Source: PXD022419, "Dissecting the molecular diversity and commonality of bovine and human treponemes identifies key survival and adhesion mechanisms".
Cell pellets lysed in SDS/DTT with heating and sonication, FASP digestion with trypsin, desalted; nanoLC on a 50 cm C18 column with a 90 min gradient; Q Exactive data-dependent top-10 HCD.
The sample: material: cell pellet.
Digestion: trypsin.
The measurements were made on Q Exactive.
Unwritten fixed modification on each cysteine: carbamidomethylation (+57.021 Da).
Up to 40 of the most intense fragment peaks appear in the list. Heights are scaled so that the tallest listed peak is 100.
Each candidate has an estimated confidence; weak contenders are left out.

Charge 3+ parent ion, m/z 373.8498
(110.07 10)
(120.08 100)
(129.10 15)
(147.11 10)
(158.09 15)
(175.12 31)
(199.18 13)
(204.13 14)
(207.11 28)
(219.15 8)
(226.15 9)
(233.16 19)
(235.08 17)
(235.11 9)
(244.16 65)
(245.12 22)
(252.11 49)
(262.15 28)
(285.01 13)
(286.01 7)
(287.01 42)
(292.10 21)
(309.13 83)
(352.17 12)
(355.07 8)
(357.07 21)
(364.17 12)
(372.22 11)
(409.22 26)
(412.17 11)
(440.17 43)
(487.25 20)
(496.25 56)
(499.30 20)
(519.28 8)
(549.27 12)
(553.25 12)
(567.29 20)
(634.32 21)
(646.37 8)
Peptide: NHGMIASFSR (confidence 99%)
Modified residues: none | Formula: C47H74N16O14S | Theoretical neutral mass: 1118.5291 Da | Intensity explained: 62% | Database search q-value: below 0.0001
Assigned peaks:
m/z 175.12: y1
m/z 262.15: y2
m/z 409.22: y3
m/z 496.25: y4
m/z 567.29: y5
m/z 252.11: b2
m/z 309.13: b3
m/z 440.17: b4
m/z 553.25: b5
m/z 158.09: y1-NH3
m/z 245.12: y2-NH3
m/z 549.27: y5-H2O
m/z 235.08: b2-NH3
m/z 292.10: b3-NH3
m/z 412.17: a4
m/z 207.11: internal SF-CO
m/z 235.11: internal SF
m/z 110.07: H immonium
m/z 120.08: F immonium